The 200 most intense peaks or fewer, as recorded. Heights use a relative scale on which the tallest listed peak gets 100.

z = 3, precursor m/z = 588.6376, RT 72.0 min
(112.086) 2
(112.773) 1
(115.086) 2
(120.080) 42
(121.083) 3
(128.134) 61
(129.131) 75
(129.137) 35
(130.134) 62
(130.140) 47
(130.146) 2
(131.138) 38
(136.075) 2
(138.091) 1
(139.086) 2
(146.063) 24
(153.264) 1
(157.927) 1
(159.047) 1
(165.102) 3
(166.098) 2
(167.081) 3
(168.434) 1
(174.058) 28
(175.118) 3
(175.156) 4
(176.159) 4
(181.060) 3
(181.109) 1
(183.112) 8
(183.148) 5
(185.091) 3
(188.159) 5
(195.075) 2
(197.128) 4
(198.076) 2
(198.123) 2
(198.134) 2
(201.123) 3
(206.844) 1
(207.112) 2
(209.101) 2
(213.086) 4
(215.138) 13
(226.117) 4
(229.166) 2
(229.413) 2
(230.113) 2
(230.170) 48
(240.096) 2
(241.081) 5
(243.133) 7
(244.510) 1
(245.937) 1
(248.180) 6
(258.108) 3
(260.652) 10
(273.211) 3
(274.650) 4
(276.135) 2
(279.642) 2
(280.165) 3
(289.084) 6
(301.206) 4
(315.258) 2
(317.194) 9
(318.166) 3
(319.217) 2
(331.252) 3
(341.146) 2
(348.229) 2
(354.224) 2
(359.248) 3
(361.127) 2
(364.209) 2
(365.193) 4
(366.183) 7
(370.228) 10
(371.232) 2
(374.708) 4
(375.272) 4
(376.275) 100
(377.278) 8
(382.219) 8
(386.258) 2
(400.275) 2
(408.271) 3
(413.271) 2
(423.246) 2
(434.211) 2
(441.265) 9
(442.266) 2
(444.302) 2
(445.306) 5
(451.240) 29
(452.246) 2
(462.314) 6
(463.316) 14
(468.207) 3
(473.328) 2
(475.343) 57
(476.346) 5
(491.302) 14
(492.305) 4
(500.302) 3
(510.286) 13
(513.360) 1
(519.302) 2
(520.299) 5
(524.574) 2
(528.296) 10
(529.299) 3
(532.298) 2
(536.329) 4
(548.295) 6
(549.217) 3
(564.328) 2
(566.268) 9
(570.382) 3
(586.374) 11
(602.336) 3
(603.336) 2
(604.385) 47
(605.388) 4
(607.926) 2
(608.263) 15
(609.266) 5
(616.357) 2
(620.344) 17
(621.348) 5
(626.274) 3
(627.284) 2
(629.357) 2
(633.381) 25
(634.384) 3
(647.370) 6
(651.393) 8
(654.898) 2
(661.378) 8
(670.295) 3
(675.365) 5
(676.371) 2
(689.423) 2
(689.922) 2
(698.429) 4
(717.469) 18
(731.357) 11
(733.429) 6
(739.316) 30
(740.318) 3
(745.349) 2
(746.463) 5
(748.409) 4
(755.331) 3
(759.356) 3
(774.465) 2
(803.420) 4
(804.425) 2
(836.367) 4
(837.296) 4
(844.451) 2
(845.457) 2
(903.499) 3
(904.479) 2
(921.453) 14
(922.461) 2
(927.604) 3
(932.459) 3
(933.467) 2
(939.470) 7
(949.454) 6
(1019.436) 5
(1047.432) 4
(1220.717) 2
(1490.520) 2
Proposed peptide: (+42.01)-MDPQRS(+79.97)PLLEVK(+229.16)
Estimated confidence: confident, 99%
Modifications: acetylation on the N-terminus, phosphorylation on S6 and a TMT 6/10/11-plex tag on K12; Chemical formula: C71[13C]4H128N18[15N]O25PS; Theoretical neutral mass: 1762.8892 Da; Explained intensity: 55%; Bonds covered: 8 of 11; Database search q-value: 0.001; Taxon: Homo sapiens; Residues the ladder does not order: P3-R5, P7-L8
Peaks accounted for: imm. R-17 (112.086), reporter (128.134), reporter (129.131), reporter (129.137), reporter (130.134), reporter (130.140), reporter (130.146), reporter (131.138), a1 (146.063), b1 (174.058), tag ion (230.170), b2 (289.084), int(DPQ) (341.146), y1-17 (359.248), y1 (376.275), y1 13C (377.278), int(PQR) (382.219), y2 (475.343), y2 13C (476.346), int(PQRS(+79.97)) (549.217), y3-18 (586.374), y3 (604.385), y3 13C (605.388), b5 (670.295), y10-98^2 (689.423), y10-98^2 13C (689.922), y4 (717.469), b6-98 (739.316), b6-98 13C (740.318), int(PQRS(+79.97)PL) (759.356), b7-98 (836.367), b6 (837.296), y6 (927.604), b8-98 (949.454), a8 (1019.436), b8 (1047.432)

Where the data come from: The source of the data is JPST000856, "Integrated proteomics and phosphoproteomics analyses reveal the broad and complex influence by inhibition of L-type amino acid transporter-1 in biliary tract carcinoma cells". The analysed material came from Homo sapiens. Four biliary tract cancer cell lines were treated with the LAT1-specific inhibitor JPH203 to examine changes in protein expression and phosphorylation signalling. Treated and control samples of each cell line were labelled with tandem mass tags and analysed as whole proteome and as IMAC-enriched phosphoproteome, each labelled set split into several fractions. Cells treated with JPH203 for 1 day; proteins digested, TMT-labelled, phosphopeptides enriched by immobilized metal affinity chromatography (IMAC) or whole proteome analysed; fractionated; LC-MS/MS on Q Exactive with MS2-based TMT quantitation. Experimental condition: strain: KKU-213; material: biliary tract cancer cells; extract: IMAC phosphopeptide enrichment. The digesting enzyme was trypsin. MS used: Q Exactive.